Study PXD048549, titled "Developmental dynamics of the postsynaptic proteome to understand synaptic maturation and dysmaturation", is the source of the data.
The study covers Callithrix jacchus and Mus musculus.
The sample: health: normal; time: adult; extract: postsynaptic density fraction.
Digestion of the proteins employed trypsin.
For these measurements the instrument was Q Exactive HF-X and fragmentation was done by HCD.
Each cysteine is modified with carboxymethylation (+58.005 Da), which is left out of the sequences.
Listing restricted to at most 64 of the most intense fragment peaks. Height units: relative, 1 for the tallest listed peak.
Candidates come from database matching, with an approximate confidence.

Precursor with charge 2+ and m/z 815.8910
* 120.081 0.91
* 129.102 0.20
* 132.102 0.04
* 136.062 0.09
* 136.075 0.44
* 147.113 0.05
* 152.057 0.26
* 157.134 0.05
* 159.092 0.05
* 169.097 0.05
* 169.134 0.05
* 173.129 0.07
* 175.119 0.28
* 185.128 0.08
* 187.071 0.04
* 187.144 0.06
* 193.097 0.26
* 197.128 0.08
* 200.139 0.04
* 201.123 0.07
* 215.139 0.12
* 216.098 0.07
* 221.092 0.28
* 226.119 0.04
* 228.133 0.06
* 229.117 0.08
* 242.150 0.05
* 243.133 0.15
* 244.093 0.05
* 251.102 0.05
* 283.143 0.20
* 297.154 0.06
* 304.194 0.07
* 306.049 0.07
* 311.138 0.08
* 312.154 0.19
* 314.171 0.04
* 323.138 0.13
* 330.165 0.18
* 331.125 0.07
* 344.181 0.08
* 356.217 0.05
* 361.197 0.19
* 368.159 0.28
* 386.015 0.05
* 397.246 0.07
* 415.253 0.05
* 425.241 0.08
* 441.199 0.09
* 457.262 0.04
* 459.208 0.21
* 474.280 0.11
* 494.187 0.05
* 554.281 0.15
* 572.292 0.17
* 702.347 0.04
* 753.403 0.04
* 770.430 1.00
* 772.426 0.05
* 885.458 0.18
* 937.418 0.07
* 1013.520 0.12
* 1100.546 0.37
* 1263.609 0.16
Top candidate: GYFYSQDPAQIWR
Probability correct: 99%
Mods: none
Calculated monoisotopic mass: 1629.7576 Da
Error: +6.0 ppm
Share of listed intensity explained: 61%
Precursor neutral mass: 1629.767 Da
Peptide ends: one end was not made by the enzyme
Matched peaks: 175.119 is y1+, 361.197 is y2+, 474.280 is y3+, 770.430 is y6+, 885.458 is y7+, 1013.520 is y8+, 1100.546 is y9+, 1263.609 is y10+, 221.092 is b2+, 368.159 is b3+, 753.403 is y6-NH3+, 193.097 is a2+, 169.097 is internal PA, 216.098 is internal SQ, 242.150 is internal QI, 244.093 is internal QD, 251.102 is internal YS, 283.143 is internal YF-CO, 297.154 is internal PAQ, 311.138 is internal YF, 331.125 is internal SQD, 494.187 is internal YSQD, 120.081 is imm(F), 136.075 is imm(Y), 159.092 is imm(W)